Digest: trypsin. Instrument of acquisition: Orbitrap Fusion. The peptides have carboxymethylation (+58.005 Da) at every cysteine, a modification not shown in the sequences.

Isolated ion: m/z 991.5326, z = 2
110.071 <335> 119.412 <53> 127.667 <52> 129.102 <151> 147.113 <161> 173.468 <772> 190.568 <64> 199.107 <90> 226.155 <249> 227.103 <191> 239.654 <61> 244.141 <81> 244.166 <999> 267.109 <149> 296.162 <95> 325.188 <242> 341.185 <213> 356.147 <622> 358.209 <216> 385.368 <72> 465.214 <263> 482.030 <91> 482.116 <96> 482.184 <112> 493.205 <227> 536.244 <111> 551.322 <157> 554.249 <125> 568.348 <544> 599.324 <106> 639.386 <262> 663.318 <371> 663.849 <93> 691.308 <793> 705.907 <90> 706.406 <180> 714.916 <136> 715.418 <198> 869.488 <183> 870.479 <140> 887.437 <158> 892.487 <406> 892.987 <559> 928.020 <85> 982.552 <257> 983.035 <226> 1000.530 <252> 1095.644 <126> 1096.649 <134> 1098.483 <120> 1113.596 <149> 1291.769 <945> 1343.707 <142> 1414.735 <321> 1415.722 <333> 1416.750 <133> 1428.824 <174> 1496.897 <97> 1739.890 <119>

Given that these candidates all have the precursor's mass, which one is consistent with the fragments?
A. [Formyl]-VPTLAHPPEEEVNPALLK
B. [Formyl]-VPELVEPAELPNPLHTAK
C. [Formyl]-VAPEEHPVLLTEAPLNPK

Candidate C. For the b and y ions, the match counts are 2 for A, 3 for B and 21 for C.

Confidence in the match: 85%
Interpreted peaks: immonium H at 110.071, y1-H2O at 129.102, y1 at 147.113, b2 at 199.107, y2-H2O at 226.155, int. PE at 227.103, y2 at 244.166, int. EH at 267.109, b3 at 296.162, int. PLN at 325.188, y3-NH3 at 341.185, int. PEE at 356.147, y3 at 358.209, int. PEEH at 493.205, b5-H2O at 536.244, y5-NH3 at 551.322, b5 at 554.249, y5 at 568.348, y6 at 639.386, b6 at 691.308, y13-H2O 2+ at 705.907, y13-NH3 2+ at 706.406, y13 2+ at 714.916, y13 2+ 13C at 715.418, y8 at 869.488, b8 at 887.437, y16 2+ at 892.487, y16 2+ 13C at 892.987, y17 2+ at 928.020, y9 at 982.552, parent-NH3 2+ at 983.035, y10 at 1095.644, y10 13C at 1096.649, b10 at 1113.596, y12 at 1291.769, b12 at 1343.707, b13 at 1414.735, y13 at 1428.824